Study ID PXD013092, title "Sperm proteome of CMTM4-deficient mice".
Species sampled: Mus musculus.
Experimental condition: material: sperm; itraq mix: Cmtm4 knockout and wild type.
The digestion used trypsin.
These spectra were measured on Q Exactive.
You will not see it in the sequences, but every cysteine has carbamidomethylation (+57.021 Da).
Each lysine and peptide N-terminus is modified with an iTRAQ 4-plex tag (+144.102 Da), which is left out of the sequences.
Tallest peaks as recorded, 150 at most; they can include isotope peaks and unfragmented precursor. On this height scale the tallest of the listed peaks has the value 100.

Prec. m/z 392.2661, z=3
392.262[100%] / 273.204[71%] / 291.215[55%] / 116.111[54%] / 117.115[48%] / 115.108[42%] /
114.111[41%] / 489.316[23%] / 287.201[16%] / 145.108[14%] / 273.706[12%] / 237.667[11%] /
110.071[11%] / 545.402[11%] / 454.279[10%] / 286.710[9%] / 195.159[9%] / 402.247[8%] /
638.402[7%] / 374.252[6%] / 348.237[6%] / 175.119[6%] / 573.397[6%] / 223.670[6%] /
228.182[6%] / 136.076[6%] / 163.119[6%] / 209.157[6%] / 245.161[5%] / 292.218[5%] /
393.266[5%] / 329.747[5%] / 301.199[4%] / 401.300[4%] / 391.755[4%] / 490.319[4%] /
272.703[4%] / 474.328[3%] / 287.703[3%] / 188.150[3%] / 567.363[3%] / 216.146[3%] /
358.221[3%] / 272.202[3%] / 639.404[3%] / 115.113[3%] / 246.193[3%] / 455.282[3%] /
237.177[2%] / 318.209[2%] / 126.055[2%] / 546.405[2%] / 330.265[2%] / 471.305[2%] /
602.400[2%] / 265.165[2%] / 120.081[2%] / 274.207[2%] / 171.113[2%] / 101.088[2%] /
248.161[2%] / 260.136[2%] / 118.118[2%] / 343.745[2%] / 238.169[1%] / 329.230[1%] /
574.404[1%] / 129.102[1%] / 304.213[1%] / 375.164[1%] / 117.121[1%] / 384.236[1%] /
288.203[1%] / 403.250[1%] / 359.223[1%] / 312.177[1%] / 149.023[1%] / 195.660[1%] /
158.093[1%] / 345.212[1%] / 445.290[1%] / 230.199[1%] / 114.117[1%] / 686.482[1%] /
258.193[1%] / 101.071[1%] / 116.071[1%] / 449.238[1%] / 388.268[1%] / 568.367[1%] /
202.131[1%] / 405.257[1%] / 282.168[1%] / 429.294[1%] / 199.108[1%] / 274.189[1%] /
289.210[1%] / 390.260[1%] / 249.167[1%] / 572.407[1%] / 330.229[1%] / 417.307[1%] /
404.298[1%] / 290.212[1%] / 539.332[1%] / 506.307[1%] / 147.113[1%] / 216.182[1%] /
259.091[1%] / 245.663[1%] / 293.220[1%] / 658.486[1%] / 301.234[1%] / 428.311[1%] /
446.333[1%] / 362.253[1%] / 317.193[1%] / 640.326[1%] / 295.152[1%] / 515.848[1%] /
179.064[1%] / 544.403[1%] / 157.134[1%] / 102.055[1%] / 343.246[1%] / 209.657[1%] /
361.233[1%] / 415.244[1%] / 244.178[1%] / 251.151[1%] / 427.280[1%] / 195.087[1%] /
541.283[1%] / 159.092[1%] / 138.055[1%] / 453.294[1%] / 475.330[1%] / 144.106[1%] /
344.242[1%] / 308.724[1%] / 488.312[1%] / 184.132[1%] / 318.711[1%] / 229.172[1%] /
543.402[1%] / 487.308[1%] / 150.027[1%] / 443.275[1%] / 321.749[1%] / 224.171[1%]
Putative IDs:
* KGVLPTK (good)
Modified residues: only the fixed ones
Elemental formula: C46[13C]9H99N12[15N]3O12
Share of listed intensity explained: 58%
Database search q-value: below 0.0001
Protein: EF-hand domain-containing family member C2 (Efhc2, Q9D485)
Species: Mus musculus
Precursor neutral mass: 1173.776 Da
Peak identities: 273.204 = y1-H2O | 291.215 = y1 | 116.111 = reporter | 117.115 = reporter | 115.108 = reporter | 114.111 = reporter | 489.316 = y3 | 287.201 = b3++ | 145.108 = tag ion | 237.667 = b2++ | 545.402 = a3 | 374.252 = y2-H2O | 573.397 = b3 | 209.157 = b1++ | 245.161 = y3++ | 292.218 = y1 isotope | 490.319 = y3 isotope | 474.328 = b2 | 287.703 = b3++ isotope | 115.113 = reporter | 546.405 = a3 isotope | 471.305 = y3-H2O | 602.400 = y4 | 274.207 = y1-H2O isotope | 118.118 = reporter isotope | 343.745 = b4++ | 238.169 = b2++ isotope | 574.404 = b3 isotope | 117.121 = reporter | 288.203 = b3++ 2nd isotope | 114.117 = reporter | 686.482 = b4 | 274.189 = y1-NH3 | 417.307 = b1 | 245.663 = y3++ isotope | 293.220 = y1 2nd isotope | 658.486 = a4 | 446.333 = a2 | 209.657 = b1++ isotope | 475.330 = b2 isotope